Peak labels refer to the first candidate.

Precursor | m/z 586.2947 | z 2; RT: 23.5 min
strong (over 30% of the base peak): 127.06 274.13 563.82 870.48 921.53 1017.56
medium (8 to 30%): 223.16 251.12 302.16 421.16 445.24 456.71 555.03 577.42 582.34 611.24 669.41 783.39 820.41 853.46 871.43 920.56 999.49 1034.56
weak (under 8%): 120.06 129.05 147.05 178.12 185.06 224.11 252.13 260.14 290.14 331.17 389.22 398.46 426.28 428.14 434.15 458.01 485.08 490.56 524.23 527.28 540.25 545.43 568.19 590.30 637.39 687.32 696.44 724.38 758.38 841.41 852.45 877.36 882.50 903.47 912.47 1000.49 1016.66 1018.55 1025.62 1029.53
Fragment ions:
147.05: y1
260.14: y2
331.17: y3
445.24: y4
582.34: y5
669.41: y6
783.39: y7
870.48: y8
1017.56: y9
302.16: b2
389.22: b3
590.30: b5
841.41: b7
421.16: b7++
912.47: b8
456.71: b8++
1025.62: b9
129.05: y1-H2O
852.45: y8-H2O
853.46: y8-NH3
999.49: y9-H2O
127.06: a1
274.13: a2
577.42: p-H2O++
120.06: Imm-F
871.43: y8 M+1
1018.55: y9 M+1
Top hit: [Carbamidomethyl]-PFSNSHNALK
Conf.: 70%

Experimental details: The origin of the sample is Homo sapiens. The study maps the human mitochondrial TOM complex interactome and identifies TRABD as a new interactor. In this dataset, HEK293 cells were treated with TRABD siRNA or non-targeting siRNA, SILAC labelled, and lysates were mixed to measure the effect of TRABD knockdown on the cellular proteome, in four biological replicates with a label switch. Sample details: strain: HEK293 Flp-In T-REx; material: whole cell lysate; medium: SILAC DMEM high glucose with 10% dialyzed FBS; time: 72 h after siRNA transfection; silac mix: TRABD siRNA versus non-targeting siRNA. The digestion used trypsin. Note that the data were acquired on Orbitrap Ascend with HCD fragmentation. Fragment tolerance: 0.5 m/z.